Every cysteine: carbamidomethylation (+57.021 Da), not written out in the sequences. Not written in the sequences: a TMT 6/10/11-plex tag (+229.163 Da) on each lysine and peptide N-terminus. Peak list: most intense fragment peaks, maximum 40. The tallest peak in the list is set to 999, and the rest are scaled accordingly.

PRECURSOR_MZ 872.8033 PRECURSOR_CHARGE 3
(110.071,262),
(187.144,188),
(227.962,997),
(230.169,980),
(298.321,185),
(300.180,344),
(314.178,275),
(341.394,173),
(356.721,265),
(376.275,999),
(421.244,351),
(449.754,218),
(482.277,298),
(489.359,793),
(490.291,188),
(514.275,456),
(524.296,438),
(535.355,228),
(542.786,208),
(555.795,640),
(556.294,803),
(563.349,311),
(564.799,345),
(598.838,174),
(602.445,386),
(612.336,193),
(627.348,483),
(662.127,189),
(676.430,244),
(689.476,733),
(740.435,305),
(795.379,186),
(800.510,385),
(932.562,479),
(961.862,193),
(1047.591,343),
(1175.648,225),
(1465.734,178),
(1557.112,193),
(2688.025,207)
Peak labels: 376.275: y1, 230.169: whole tag, 556.294: b8-H2O++ isotope, 489.359: y2, 689.476: y4, 555.795: b8-H2O++, 627.348: b3, 932.562: y6, 514.275: b7++, 524.296: y7++, 602.445: y3, 800.510: y5-NH3, 421.244: b5++, 564.799: b8++, 1047.591: y7, 563.349: b3-CH4SO, 740.435: b4, 314.178: b3++, 110.071: imm H, 676.430: b4-CH4SO, 1175.648: y8, 449.754: b6++, 612.336: b9-H2O++, 490.291: b2
Possible identities:
1. M(+15.99)IHITGETIEAQDDQSLLK (99%)
Modified residues: oxidation on M1
Calculated monoisotopic mass: 2615.3882 Da
Bonds covered: 14 of 18
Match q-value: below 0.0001
Protein: FI07923p (Karybeta3, Q9VN44)
Location: 220-238
Species: Drosophila melanogaster
Neutral mass: 2615.388 Da
Order not fixed by the main ion series: M1-I2, I9-A11, D14-Q15

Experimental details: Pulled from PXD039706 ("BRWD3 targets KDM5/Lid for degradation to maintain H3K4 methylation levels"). This one is from Drosophila melanogaster. The sample: material: embryos; time: 18-24 h after egg laying; extract: anti-HA immunoprecipitation; mixed conditions: BRWD3-HA IP and Oregon-R control IP, 3 replicates each. Digestion: trypsin. Tandem mass spectra were obtained on Orbitrap Fusion by means of HCD fragmentation.